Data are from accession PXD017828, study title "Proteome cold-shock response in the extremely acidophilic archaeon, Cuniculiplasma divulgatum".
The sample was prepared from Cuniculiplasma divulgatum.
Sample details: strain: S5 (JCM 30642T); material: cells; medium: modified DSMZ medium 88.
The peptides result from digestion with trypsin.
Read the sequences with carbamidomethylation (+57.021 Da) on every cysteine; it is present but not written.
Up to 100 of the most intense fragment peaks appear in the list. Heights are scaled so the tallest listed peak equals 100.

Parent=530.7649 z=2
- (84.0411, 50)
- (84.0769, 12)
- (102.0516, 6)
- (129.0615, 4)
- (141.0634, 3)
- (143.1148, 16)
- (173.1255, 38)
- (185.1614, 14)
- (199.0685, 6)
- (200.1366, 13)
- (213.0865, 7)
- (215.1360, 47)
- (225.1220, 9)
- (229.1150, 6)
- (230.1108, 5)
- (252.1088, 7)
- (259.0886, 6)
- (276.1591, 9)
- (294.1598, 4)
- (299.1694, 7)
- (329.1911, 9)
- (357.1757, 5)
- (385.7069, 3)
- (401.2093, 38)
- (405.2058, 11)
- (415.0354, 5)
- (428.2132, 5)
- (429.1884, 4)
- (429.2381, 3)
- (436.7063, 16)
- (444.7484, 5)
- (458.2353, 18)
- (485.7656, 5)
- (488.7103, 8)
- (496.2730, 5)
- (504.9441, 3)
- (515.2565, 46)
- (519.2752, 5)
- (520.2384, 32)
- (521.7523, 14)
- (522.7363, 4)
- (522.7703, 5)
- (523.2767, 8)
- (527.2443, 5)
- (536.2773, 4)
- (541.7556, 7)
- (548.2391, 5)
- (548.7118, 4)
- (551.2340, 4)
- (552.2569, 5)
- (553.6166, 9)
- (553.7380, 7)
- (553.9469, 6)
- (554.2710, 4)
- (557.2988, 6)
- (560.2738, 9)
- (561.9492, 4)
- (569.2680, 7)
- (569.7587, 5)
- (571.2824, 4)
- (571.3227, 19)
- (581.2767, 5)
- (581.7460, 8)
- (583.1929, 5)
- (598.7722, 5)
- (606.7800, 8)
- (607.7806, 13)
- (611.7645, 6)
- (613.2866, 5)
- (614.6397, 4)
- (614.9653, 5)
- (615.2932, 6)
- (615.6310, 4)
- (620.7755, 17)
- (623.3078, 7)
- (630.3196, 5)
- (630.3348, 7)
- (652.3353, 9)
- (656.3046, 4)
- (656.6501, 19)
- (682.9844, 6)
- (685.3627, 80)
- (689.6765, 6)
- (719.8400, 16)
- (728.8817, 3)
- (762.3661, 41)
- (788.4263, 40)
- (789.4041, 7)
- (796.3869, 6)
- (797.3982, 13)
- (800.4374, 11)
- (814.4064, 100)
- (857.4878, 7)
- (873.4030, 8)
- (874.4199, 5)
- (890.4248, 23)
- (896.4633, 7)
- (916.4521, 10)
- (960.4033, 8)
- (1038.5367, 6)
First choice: GLQELDETR [good, 90%]
Chemical formula: C43H73N13O18
Calculated mass: 1059.5197 Da
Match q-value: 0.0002
Protein's organism: Cuniculiplasma divulgatum
Measured neutral mass: 1059.515 Da
Assigned peaks: y3 at 405.21; y4 at 520.24; y6 at 762.37; y7 at 890.42; b3 at 299.17; b4 at 428.21; y4-NH3++ at 252.11; y7-NH3 at 873.40; y7-H2O++ at 436.71; prec-H2O++ at 521.75